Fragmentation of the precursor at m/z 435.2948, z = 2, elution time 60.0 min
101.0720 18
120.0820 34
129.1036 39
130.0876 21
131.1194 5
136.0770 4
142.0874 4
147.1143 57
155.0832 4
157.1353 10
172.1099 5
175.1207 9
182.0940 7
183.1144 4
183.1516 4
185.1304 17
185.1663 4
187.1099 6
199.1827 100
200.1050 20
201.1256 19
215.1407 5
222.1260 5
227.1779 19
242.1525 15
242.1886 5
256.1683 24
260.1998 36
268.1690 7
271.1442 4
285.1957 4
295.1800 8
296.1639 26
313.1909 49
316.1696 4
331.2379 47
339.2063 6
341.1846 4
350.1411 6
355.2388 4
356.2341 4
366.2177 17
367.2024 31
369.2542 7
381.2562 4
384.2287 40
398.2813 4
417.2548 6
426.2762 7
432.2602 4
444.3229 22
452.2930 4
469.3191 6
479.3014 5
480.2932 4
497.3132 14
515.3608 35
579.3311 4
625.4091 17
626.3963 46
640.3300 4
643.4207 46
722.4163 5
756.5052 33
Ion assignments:
101.0720 → imm. Q
129.1036 → y1-H2O
130.0876 → y1-NH3
147.1143 → y1
157.1353 → int(AI-CO)
172.1099 → int(QA-CO)
185.1304 → int(AI)
199.1827 → a2
200.1050 → int(QA)
227.1779 → b2
242.1525 → int(LQ)
242.1886 → y2-H2O
256.1683 → int(AIA)
260.1998 → y2
313.1909 → int(LQA)
331.2379 → y3
355.2388 → b3
369.2542 → int(AIAL)
384.2287 → int(QAIA)
398.2813 → a4
426.2762 → b4
444.3229 → y4
515.3608 → y5
626.3963 → y6-NH3
643.4207 → y6
756.5052 → y7
Leading candidate: ILQAIALK
Reliability: secure, 99%
Mods: none; Elemental formula: C41H76N10O10; Intensity explained: 70%; Backbone bonds with an ion: 7 of 7; Neutral mass: 868.575 Da

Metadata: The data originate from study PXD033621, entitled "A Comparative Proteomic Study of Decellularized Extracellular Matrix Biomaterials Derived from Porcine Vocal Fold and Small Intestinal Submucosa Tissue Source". The sample comes from Sus scrofa. Experimental condition: material: small intestinal submucosa; treatment: decellularized (commercial). The sample was digested using trypsin. Acquisition instrument: Orbitrap Fusion.